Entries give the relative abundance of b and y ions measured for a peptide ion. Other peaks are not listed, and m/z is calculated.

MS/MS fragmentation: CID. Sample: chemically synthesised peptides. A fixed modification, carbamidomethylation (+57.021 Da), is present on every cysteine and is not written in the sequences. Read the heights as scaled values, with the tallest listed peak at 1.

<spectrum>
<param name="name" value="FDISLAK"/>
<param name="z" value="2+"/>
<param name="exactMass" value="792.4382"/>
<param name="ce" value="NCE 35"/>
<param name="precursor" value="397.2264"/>
<mz_array>647.340 646.377 576.303 531.350 463.219 418.266 376.187 331.234 263.103 218.150 147.113</mz_array>
<intensity_array>0.11 0.25 0.08 1.00 0.04 0.32 0.05 0.07 0.37 0.16 0.05</intensity_array>
<assignment>"b6" "y6" "b5" "y5" "b4" "y4" "b3" "y3" "b2" "y2" "y1"</assignment>
</spectrum>

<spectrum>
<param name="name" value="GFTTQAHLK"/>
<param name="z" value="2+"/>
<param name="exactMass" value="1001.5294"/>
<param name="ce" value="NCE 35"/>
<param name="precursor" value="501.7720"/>
<mz_array>856.431 798.447 743.347 697.399 606.288 596.352 535.251 473.261 468.293 407.193 399.727 397.256 349.203 306.145 260.197 205.097 147.113</mz_array>
<intensity_array>0.29 0.80 0.25 0.81 0.04 0.40 0.03 0.10 0.41 0.02 1.00 0.19 0.07 0.19 0.22 0.17 0.03</intensity_array>
<assignment>"b8" "y7" "b7" "y6" "b6" "y5" "b5" "y8^2+" "y4" "b4" "y7^2+" "y3" "y6^2+" "b3" "y2" "b2" "y1"</assignment>
</spectrum>

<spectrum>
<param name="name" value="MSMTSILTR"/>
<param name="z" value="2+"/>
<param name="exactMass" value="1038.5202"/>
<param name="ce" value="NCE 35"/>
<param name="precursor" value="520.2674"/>
<mz_array>908.487 865.416 821.455 764.368 690.414 651.284 589.367 538.200 502.335 454.747 451.168 411.231 389.251 350.120 345.711 295.187 276.167 251.671 219.080 175.119</mz_array>
<intensity_array>0.62 0.03 0.96 0.12 1.00 0.10 0.87 0.12 0.98 0.06 0.28 0.27 0.47 0.08 0.01 0.04 0.28 0.01 0.25 0.06</intensity_array>
<assignment>"y8" "b8" "y7" "b7" "y6" "b6" "y5" "b5" "y4" "y8^2+" "b4" "y7^2+" "y3" "b3" "y6^2+" "y5^2+" "y2" "y4^2+" "b2" "y1"</assignment>
</spectrum>

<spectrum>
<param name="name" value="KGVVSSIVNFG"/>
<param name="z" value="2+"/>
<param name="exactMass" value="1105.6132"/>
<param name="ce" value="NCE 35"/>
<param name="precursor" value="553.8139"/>
<mz_array>884.520 770.477 723.367 671.409 516.298 471.293 442.764 436.219 385.742 384.261 337.151 285.192 223.108</mz_array>
<intensity_array>0.39 0.27 0.04 0.16 1.00 0.02 0.07 0.06 0.02 0.09 0.10 0.01 0.11</intensity_array>
<assignment>"b9" "b8" "y7" "b7" "b10^2+" "b5" "b9^2+" "y4" "b8^2+" "b4" "y3" "b3" "y2"</assignment>
</spectrum>

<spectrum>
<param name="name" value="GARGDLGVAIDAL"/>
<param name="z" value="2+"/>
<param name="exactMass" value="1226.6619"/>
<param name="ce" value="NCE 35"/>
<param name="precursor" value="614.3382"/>
<mz_array>1096.575 1025.537 943.509 910.510 797.426 771.461 726.389 658.377 627.321 601.356 585.828 570.299 550.309 548.791 513.272 502.287 457.215 455.759 431.250 399.217 318.166 203.139</mz_array>
<intensity_array>0.04 0.12 0.02 0.50 0.34 0.03 0.62 0.41 0.03 0.01 0.02 0.23 0.04 1.00 0.61 0.27 0.09 0.18 0.09 0.10 0.10 0.04</intensity_array>
<assignment>"b12" "b11" "y10" "b10" "b9" "y8" "b8" "y7" "b7" "y6" "y12^2+" "b6" "y11^2+" "b12^2+" "b11^2+" "y5" "b5" "b10^2+" "y4" "b9^2+" "y3" "y2"</assignment>
</spectrum>

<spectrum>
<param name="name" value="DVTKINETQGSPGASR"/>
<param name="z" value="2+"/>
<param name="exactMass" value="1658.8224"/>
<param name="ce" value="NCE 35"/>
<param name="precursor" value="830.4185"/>
<mz_array>1485.718 1445.734 1398.686 1344.687 1327.649 1216.592 1173.575 1103.508 1086.543 1029.521 989.465 901.463 860.422 800.415 772.905 759.374 743.363 723.371 672.847 671.372 664.328 631.316 608.799 587.291 574.294 557.329 487.262 444.245 390.210 316.150 262.151</mz_array>
<intensity_array>0.03 0.01 0.03 0.03 0.01 0.53 0.18 1.00 0.11 0.09 0.20 0.03 0.42 0.11 0.31 0.19 0.01 0.47 0.29 0.06 0.03 0.36 0.01 0.04 0.12 0.26 0.52 0.06 0.02 0.03 0.02</intensity_array>
<assignment>"b15" "y14" "b14" "y13" "b13" "y12" "b11" "y11" "b10" "b9" "y10" "b8" "y9" "b7" "y15^2+" "y8" "b15^2+" "y14^2+" "y13^2+" "b6" "b13^2+" "y7" "y12^2+" "b11^2+" "y6" "b5" "y5" "b4" "y4" "b3" "y2"</assignment>
</spectrum>

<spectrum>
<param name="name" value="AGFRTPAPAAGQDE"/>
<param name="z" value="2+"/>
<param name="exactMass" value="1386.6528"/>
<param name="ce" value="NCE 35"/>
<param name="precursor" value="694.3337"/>
<mz_array>1125.580 1112.533 997.521 956.432 940.500 869.463 855.384 798.426 758.332 701.373 687.294 658.815 630.336 620.807 590.242 563.294 556.770 533.283 519.205 499.264 470.754 448.167 435.235 432.235 391.146 263.087</mz_array>
<intensity_array>0.10 0.04 0.09 0.14 0.58 0.44 0.21 0.04 0.03 1.00 0.67 0.01 0.10 0.50 0.03 0.29 0.02 0.22 0.24 0.04 0.09 0.16 0.02 0.16 0.03 0.09</intensity_array>
<assignment>"b12" "y11" "b11" "y10" "b10" "b9" "y9" "b8" "y8" "b7" "y7" "y13^2+" "b6" "b13^2+" "y6" "b12^2+" "y11^2+" "b5" "y5" "b11^2+" "b10^2+" "y4" "b9^2+" "b4" "y3" "y2"</assignment>
</spectrum>

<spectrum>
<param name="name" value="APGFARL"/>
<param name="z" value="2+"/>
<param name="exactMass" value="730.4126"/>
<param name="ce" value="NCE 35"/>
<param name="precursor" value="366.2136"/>
<mz_array>660.383 600.325 563.330 506.309 373.187 359.240 330.695 300.666 288.203 282.169 226.119 169.097 132.102</mz_array>
<intensity_array>0.02 0.01 0.39 0.03 0.02 0.11 1.00 0.03 0.02 0.02 0.02 0.10 0.02</intensity_array>
<assignment>"y6" "b6" "y5" "y4" "b4" "y3" "y6^2+" "b6^2+" "y2" "y5^2+" "b3" "b2" "y1"</assignment>
</spectrum>

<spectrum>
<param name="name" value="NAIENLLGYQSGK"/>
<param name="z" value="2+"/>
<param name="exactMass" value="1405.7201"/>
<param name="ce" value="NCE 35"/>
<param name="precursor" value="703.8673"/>
<mz_array>1260.622 1221.647 1203.600 1116.568 1108.563 988.510 979.521 865.478 825.446 768.425 752.394 655.341 646.846 639.310 611.327 582.288 542.257 428.214 419.225 299.171 291.166</mz_array>
<intensity_array>0.02 0.15 0.08 0.17 0.58 0.17 0.30 0.11 0.07 0.24 0.57 0.24 0.03 1.00 0.17 0.18 0.04 0.07 0.18 0.16 0.11</intensity_array>
<assignment>"b12" "y11" "b11" "b10" "y10" "b9" "y9" "y8" "b8" "b7" "y7" "b6" "y12^2+" "y6" "y11^2+" "y5" "b5" "b4" "y4" "b3" "y3"</assignment>
</spectrum>